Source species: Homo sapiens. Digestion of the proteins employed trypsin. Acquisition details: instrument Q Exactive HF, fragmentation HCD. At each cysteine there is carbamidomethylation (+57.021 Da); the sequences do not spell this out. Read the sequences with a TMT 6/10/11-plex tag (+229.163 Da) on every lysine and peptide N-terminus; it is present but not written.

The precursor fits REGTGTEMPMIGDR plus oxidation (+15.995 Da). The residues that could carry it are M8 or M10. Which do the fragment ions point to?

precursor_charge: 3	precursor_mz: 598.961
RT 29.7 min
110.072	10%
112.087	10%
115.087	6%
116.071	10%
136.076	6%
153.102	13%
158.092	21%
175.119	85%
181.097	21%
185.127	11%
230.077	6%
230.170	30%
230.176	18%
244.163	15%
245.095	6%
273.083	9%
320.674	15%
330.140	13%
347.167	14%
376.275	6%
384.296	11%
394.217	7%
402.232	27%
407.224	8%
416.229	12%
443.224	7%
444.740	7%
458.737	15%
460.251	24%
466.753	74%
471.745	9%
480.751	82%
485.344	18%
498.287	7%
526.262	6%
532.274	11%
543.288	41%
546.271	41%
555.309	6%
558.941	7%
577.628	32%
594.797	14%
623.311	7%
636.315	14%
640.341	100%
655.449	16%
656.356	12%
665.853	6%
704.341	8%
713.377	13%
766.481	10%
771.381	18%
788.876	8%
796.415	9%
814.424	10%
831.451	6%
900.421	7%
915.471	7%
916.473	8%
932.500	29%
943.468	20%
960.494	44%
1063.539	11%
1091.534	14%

Putting the modification on M10 matches b8^2+ at 546.271, b9^2+ at 594.797 and b8 at 1091.534; putting it on M8 does not. site: M10 | peptide: REGTGTEMPM(ox)IGDR.

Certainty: 0.99
Assignments:
| m/z | ion |
|---|---|
| 640.34 | y6-CH4SO |
| 175.12 | y1 |
| 480.75 | b7^2+ |
| 960.49 | b7 |
| 543.29 | y5-CH4SO |
| 546.27 | b8^2+ |
| 577.63 | parent-CH4SO^3+ |
| 230.17 | tag ion |
| 932.50 | a7 |
| 460.25 | y4 |
| 158.09 | y1-NH3 |
| 943.47 | b7-NH3 |
| 771.38 | y7-CH4SO |
| 347.17 | y3 |
| 1091.53 | b8 |
| 594.80 | b9^2+ |
| 713.38 | b5-NH3 |
| 330.14 | y3-NH3 |
| 656.36 | b4-NH3 |
| 416.23 | b6^2+ |
| 1063.54 | a8 |
| 112.09 | imm R-NH3 |
| 814.42 | b6-NH3 |
| 471.75 | b7-H2O^2+ |
| 704.34 | y6 |
| 407.22 | b6-H2O^2+ |
| 900.42 | y8-CH4SO |
| 498.29 | b2-NH3 |
| 443.22 | y4-NH3 |
| 555.31 | b3-NH3 |
| 831.45 | b6 |
| 245.10 | internal PM(ox) |